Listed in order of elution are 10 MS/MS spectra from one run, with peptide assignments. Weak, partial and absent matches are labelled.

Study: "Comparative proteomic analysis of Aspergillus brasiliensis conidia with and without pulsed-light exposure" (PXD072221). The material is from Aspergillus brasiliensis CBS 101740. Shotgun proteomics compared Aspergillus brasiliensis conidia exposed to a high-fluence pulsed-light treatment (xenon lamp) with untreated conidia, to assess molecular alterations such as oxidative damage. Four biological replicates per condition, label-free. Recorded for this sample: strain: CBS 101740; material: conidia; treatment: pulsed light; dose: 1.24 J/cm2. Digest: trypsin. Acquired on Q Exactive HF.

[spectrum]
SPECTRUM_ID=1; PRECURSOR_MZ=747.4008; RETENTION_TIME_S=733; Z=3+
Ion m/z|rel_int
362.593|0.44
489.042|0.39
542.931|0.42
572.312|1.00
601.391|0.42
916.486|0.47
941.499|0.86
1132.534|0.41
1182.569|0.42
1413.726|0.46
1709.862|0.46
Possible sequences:
1) KTEPAATKPLASEDTKPSVGGR - tentative
Peak assignments: 572.312: y6, 916.486: y9 +DTK, 1413.726: y14, 941.499: y19(2+)

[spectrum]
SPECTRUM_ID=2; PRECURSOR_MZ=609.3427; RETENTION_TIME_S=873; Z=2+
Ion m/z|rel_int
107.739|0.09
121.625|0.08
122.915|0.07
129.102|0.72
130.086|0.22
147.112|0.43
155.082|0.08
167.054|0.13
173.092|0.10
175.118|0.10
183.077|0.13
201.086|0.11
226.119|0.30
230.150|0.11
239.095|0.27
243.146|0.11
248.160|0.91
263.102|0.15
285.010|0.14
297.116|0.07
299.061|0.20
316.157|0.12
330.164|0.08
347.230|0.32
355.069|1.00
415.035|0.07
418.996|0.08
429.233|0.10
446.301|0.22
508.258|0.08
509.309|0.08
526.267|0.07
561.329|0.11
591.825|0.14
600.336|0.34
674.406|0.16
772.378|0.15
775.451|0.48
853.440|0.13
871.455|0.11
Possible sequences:
1) EANKTIDVVTK - firm
Formula: C52H92N14O19
Matched intensity: 63%
Organism: Aspergillus brasiliensis
Peak assignments: 147.112: y1 +K, 248.160: y2 +T, 347.230: y3 +V, 446.301: y4 +V, 561.329: y5 +D, 674.406: y6 +I, 775.451: y7 +T, 509.309: y9(2+) +NK, 201.086: b2 +EA, 772.378: b7, 871.455: b8 +V, 129.102: y1-18, 130.086: y1-17, 230.150: y2-18, 183.077: b2-18, 297.116: b3-18, 526.267: b5-18, 853.440: b8-18, 173.092: a2, 600.336: precursor-18(2+), 243.146: internal-NK, 330.164: internal-TID, 429.233: internal-TIDV

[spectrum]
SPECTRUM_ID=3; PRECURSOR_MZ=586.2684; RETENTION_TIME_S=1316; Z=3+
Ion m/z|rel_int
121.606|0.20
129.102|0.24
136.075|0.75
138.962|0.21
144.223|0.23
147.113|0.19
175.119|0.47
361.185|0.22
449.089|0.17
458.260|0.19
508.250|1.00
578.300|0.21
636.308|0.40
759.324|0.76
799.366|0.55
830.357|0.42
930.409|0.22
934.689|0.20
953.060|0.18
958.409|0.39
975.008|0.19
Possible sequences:
1) ERQETDAQYQFADR - firm
Formula: C73H109N23O28
Matched intensity: 67%
Organism: Aspergillus brasiliensis
Peak assignments: 175.119: y1 +R, 361.185: y3 +AD, 508.250: y4 +F, 636.308: y5 +Q, 799.366: y6 +Y, 759.324: b6, 830.357: b7 +A, 958.409: b8 +Q, 136.075: immonium Y

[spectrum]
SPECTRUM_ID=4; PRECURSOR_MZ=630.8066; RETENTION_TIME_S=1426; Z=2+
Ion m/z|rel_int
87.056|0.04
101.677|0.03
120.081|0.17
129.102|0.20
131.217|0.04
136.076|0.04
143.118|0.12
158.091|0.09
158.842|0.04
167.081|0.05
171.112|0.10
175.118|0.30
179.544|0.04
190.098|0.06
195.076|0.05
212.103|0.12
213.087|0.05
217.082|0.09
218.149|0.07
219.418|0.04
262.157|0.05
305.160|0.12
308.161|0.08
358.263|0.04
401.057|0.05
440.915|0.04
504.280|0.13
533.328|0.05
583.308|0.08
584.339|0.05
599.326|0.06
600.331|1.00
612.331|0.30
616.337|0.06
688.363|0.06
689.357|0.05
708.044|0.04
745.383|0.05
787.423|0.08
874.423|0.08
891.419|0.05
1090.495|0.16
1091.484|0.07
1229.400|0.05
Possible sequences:
1) AVSEEEGEALAR - good
Formula: C51H85N15O22
Matched intensity: 21%
Organism: Aspergillus brasiliensis
Peak assignments: 175.118: y1 +R, 616.337: y6, 745.383: y7 +E, 874.423: y8 +E, 1090.495: y10 +SE, 171.112: b2 +AV, 158.091: y1-17, 143.118: a2

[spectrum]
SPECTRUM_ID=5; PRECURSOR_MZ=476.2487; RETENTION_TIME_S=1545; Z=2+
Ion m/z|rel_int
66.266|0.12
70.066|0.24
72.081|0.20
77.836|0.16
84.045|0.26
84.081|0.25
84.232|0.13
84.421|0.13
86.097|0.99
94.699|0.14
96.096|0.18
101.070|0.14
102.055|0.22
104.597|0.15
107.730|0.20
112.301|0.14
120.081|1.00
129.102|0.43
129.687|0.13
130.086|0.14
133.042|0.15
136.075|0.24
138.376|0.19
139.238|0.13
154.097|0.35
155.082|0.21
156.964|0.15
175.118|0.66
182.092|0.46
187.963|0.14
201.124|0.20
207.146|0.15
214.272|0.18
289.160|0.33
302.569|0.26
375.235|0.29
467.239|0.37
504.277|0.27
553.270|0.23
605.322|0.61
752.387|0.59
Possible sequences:
1) QAFTESIR - firm
Formula: C41H66N12O14
Matched intensity: 53%
Organism: Aspergillus brasiliensis
Peak assignments: 175.118: y1 +R, 375.235: y3 +SI, 504.277: y4 +E, 605.322: y5 +T, 752.387: y6 +F, 182.092: b2-18, 101.070: a1, 467.239: precursor-18(2+), 201.124: internal-SI, 84.045: immonium E-18, 86.097: immonium L/I, 102.055: immonium E, 120.081: immonium F

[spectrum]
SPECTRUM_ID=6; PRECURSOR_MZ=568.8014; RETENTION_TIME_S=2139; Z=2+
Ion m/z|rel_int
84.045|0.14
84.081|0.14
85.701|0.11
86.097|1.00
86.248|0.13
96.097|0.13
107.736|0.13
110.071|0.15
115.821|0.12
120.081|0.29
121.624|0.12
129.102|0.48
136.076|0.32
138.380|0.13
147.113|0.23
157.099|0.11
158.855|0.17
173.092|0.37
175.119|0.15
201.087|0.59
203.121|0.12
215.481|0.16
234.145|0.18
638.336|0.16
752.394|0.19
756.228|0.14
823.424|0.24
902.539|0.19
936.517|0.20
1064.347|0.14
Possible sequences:
1) AEIANYINTK - good
Formula: C50H81N13O17
Matched intensity: 58%
Organism: Aspergillus brasiliensis
Peak assignments: 147.113: y1 +K, 752.394: y6, 823.424: y7 +A, 936.517: y8 +I, 201.087: b2 +AE, 129.102: y1-18, 173.092: a2, 84.045: immonium E-18, 84.081: immonium K-17, 86.097: immonium L/I, 136.076: immonium Y

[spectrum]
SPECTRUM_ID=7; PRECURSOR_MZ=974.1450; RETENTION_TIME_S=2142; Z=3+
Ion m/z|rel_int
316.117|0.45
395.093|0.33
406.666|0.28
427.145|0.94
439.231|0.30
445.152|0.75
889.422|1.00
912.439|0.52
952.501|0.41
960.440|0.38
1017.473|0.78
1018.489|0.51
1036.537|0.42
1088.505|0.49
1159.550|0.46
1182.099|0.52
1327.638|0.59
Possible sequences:
1) [Acetyl]-ADSELPTRPKPEETPAAAGAPAEGAETSK - good
Formula: C123H198N34O48
Matched intensity: 75%
Organism: Aspergillus brasiliensis
Peak assignments: 889.422: y9, 960.440: y10 +A, 1017.473: y11 +G, 1088.505: y12 +A, 1159.550: y13 +A, 1327.638: y15 +PA, 1182.099: y24(2+), 316.117: b3 +[Acetyl]-ADS, 445.152: b4 +E, 912.439: b8, 427.145: b4-18

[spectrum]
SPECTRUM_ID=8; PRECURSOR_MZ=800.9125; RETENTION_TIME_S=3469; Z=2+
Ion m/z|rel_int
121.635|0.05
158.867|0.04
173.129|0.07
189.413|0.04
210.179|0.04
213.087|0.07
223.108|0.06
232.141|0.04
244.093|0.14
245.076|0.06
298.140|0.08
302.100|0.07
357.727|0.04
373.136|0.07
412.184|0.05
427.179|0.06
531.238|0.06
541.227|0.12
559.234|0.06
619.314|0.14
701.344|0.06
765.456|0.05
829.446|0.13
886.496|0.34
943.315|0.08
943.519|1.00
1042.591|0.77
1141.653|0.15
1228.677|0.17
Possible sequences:
1) AGDESVVGPTTELLGR - good
Formula: C67H113N19O26
Matched intensity: 74%
Organism: Aspergillus brasiliensis
Peak assignments: 232.141: y2 +GR, 886.496: y8, 943.519: y9 +G, 1042.591: y10 +V, 1141.653: y11 +V, 1228.677: y12 +S, 244.093: b3 +AGD, 373.136: b4 +E, 559.234: b6 +SV, 541.227: b6-18, 531.238: a6, 245.076: internal-DE, 302.100: internal-GDE

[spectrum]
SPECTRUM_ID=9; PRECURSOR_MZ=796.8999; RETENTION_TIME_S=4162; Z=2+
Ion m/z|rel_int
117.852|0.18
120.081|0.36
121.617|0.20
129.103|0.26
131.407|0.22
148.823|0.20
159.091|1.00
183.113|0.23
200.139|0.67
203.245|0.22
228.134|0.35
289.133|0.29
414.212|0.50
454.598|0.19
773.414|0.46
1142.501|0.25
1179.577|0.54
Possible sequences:
1) NLWFQMGEQVNVK - good
Formula: C72H109N19O20S
Matched intensity: 67%
Organism: Aspergillus brasiliensis
Peak assignments: 773.414: y7, 1179.577: y10 +FQM, 228.134: b2 +NL, 414.212: b3 +W, 129.103: y1-18, 200.139: a2, 120.081: immonium F, 159.091: immonium W

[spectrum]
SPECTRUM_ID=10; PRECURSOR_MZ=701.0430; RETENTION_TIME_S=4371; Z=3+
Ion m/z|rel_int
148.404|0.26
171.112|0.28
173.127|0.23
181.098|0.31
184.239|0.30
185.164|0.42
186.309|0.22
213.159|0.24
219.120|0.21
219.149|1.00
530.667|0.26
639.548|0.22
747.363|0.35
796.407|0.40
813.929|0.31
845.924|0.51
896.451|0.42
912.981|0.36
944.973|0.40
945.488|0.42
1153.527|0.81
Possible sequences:
1) IVPTVVDQLGDM[Oxidation]FPELRR - tentative
Peak assignments: 796.407: y13(2+), 845.924: y14(2+) +V, 896.451: y15(2+) +T, 944.973: y16(2+) +P, 213.159: b2 +IV, 813.929: y14-64(2+), 912.981: y16-64(2+), 185.164: a2